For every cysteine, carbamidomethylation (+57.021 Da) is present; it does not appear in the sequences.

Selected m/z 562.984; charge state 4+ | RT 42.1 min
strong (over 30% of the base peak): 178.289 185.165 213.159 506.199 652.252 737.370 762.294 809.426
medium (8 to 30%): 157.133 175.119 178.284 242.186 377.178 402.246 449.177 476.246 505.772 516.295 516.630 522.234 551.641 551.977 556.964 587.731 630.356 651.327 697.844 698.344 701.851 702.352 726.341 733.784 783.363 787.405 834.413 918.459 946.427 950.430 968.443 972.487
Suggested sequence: HTHDDYQNYEYGYSVSDR - 99%
Modifications: none; Elemental formula: C97H129N27O36; Share of listed intensity explained: 32%; Bonds covered: 9 of 17; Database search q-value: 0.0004; Organism: Escherichia coli; Precursor neutral mass: 2247.907 Da; Order taken from the database: H1-Q7, Y13-S14, S16-D17
Fragment ions: 175.119: y1, 377.178: y3, 449.177: b7^2, 476.246: y4, 506.199: b8^2, 587.731: b9^2, 652.252: b10^2, 726.341: y6, 733.784: b11^2, 762.294: b12^2, 783.363: y7, 946.427: y8

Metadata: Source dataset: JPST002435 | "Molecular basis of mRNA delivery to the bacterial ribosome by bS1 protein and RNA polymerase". The sample was sourced from Escherichia coli. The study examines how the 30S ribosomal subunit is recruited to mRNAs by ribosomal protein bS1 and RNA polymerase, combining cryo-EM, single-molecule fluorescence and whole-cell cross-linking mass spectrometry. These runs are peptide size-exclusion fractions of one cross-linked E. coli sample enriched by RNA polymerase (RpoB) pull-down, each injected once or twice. Conditions of this sample: fraction: peptide SEC fraction 11. Digestion protease: trypsin. MS instrument: Orbitrap Fusion Lumos.